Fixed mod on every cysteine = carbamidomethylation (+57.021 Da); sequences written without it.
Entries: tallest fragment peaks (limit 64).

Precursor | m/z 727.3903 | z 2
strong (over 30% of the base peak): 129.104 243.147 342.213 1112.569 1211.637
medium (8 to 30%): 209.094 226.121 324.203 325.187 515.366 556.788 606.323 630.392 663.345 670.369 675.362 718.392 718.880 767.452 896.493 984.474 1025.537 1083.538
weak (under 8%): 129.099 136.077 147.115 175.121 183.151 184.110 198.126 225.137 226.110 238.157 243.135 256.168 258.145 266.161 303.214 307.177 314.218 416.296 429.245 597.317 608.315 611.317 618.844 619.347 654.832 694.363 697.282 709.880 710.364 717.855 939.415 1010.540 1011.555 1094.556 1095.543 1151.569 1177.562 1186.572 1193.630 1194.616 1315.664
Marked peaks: 147.115 [y(1) +K] | 303.214 [y(2) +R] | 416.296 [y(3) +L] | 515.366 [y(4) +V] | 630.392 [y(5) +D] | 767.452 [y(6) +H] | 896.493 [y(7) +E] | 1025.537 [y(8) +E] | 1112.569 [y(9) +S] | 556.788 [y(9)(2+)] | 1211.637 [y(10) +V] | 606.323 [y(10)(2+)] | 670.369 [y(11)(2+) +K] | 243.147 [b(2) +NK] | 342.213 [b(3) +V] | 429.245 [b(4) +S] | 939.415 [b(8)] | 1151.569 [b(10) +VL] | 129.104 [y(1)-18] | 1094.556 [y(9)-18] | 1095.543 [y(9)-17] | 1193.630 [y(10)-18] | 1194.616 [y(10)-17] | 597.317 [y(10)-18(2+)] | 225.137 [b(2)-18] | 226.121 [b(2)-17] | 324.203 [b(3)-18] | 325.187 [b(3)-17] | 314.218 [a(3)] | 718.392 [prec-18(2+)] | 718.880 [prec-17(2+)]
Candidate: NKVSEEHDVLRK [99%]
PTMs: none
Molecular formula: C61H104N20O21
Theoretical neutral mass: 1452.7685 Da
Error: -1.7 ppm
Share of listed intensity explained: 74%
Cleavages seen: 11 of 11
Species: Homo sapiens
Neutral mass: 1452.766 Da
Order not fixed by the main ion series: none

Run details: The sample derives from Homo sapiens. The protease here was trypsin. Tandem mass spectra were obtained by HCD.